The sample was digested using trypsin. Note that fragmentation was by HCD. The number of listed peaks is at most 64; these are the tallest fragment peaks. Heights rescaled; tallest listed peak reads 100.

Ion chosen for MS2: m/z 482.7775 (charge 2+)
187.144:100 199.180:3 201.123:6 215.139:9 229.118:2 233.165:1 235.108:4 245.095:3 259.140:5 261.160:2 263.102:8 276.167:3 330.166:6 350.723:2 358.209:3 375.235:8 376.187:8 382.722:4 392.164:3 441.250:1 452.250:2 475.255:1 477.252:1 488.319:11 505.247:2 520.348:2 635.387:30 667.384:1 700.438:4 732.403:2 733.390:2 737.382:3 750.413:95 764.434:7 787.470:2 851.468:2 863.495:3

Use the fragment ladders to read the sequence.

The 2+ precursor at m/z 482.7775 corresponds to a neutral mass of 963.540 Da.

The y ladder begins at 19.018 (water plus a proton) and is read from the C-terminus:
y2 276.167: +257.149 = a mass that would fit E + K, or R + T
y3 375.235: +99.068 = V
y4 488.319: +113.084 = L/I
y5 635.387: +147.068 = F
y6 750.413: +115.026 = D
y7 863.495: +113.082 = L/I
Intact peptide (MH+) less the final y ion: 101.05 = T

b ions: N-terminus first, starting mass one proton (1.007):
b2 215.139: +214.132 = a mass that would fit L/I + T
b3 330.166: +115.027 = D

So far the sequence reads TLDFLV<gap 257.149>, with masses in place of the unread parts. Each L may be isoleucine.

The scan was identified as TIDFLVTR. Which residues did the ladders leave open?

257.149: TR, 257.149 by calculation
The whole peptide comes to 963.539 Da, against 963.540 measured.

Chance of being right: 0.99
Assignments:
mz,ion
187.14,a2
750.41,y6
635.39,y5
488.32,y4
215.14,b2
375.24,y3
376.19,internal IDF
263.10,internal DF
330.17,b3
201.12,internal VT
259.14,y2-NH3
235.11,internal DF-CO
276.17,y2
863.50,y7
358.21,y3-NH3
732.40,y6-H2O
733.39,y6-NH3
229.12,internal ID
261.16,internal FL
475.26,internal DFLV
233.17,internal FL-CO